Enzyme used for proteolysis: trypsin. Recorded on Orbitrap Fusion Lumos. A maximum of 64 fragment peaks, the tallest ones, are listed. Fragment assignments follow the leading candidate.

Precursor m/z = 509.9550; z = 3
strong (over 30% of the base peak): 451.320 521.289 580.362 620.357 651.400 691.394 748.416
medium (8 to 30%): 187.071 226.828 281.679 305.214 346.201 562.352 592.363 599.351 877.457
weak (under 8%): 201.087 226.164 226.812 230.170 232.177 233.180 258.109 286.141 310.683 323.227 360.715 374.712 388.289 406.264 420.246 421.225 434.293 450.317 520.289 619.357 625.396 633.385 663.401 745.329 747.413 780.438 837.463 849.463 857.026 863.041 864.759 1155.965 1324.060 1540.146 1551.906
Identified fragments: y1 451.320, y1++ 226.164, y2 580.362, y3 651.400, y4 780.438, y5 837.463, b1 406.264, b2 521.289, b3 620.357, b4 691.394, b5 748.416, b6 877.457, y1-NH3 434.293, y2-H2O 562.352, y2-H2O++ 281.679, y3-H2O 633.385, a3 592.363, a4 663.401, a6 849.463, int GE 187.071, int EA 201.087, int AGE 258.109, int DVA 286.141, whole tag 305.214
Sequences that fit:
1. [+304.2071]-TDVAGEAEK[+304.2071], probability 0.99
Molecular formula: C53[13C]14H112N12[15N]4O23 | Calculated monoisotopic mass: 1526.8437 Da | Error: -0.4 ppm | Matched intensity: 84% | Bonds covered: 8 of 8 | Stretches of unproven order: none